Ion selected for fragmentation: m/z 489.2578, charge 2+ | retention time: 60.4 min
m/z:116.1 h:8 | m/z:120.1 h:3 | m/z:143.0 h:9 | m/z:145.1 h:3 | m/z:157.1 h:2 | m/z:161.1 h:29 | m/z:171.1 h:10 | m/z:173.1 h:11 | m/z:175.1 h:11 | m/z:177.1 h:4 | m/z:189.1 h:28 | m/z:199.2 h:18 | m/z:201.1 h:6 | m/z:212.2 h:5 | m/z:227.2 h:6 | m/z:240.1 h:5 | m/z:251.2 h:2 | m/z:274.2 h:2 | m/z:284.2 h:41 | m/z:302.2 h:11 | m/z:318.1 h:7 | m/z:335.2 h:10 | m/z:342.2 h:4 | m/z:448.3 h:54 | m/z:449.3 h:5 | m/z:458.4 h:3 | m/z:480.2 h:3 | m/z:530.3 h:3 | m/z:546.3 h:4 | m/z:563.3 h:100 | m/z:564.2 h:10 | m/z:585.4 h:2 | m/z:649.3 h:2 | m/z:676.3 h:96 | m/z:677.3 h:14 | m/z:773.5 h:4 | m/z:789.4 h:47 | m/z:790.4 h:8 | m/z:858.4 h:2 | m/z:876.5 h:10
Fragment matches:
175.1: y1 +R
335.2: y2 +C(+57.02)
448.3: y3 +L
563.3: y4 +D
676.3: y5 +L
789.4: y6 +L
876.5: y7 +S
189.1: b2 +TS
302.2: b3 +L
530.3: b5 +LD
157.1: y1-H2O
318.1: y2-NH3
546.3: y4-NH3
858.4: y7-H2O
171.1: b2-H2O
284.2: b3-H2O
161.1: a2
274.2: a3
480.2: p-H2O(2+)
449.3: y3 13C
564.2: y4 13C
677.3: y5 13C
790.4: y6 13C
Best hit: TSLLDLC(+57.02)R
Certainty: firm, 99%
Theoretical neutral mass: 976.5012 Da; Error: -0.1 ppm; Backbone bonds with an ion: 7 of 7

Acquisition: Organisms in this study: Rhizobium sp. Leaf68 and Sphingomonas sp. Leaf257. Proteins were subjected to digestion with trypsin. MS2 spectra: HCD, acquired on Orbitrap Fusion. Fragment m/z values are accurate only to about 0.5.